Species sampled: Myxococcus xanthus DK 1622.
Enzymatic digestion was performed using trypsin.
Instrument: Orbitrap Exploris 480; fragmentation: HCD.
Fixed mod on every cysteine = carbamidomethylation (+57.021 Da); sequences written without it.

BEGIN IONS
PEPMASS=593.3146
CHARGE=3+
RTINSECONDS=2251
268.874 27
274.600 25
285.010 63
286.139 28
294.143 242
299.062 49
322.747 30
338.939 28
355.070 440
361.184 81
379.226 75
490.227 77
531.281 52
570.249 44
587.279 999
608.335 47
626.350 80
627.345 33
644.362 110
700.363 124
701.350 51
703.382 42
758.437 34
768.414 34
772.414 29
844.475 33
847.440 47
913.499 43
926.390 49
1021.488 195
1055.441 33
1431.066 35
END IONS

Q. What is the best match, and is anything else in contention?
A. TTTLNIISSFIPEGER
How sure: confident
Other possibilities: none found

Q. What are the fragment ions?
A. 361.18 (y3), 490.23 (y4), 587.28 (y5), 294.14 (y5++), 700.36 (y6), 847.44 (y7), 1021.49 (y9), 531.28 (b5), 644.36 (b6), 844.48 (b8), 570.25 (y5-NH3), 286.14 (b3-H2O), 626.35 (b6-H2O), 913.50 (b9-H2O)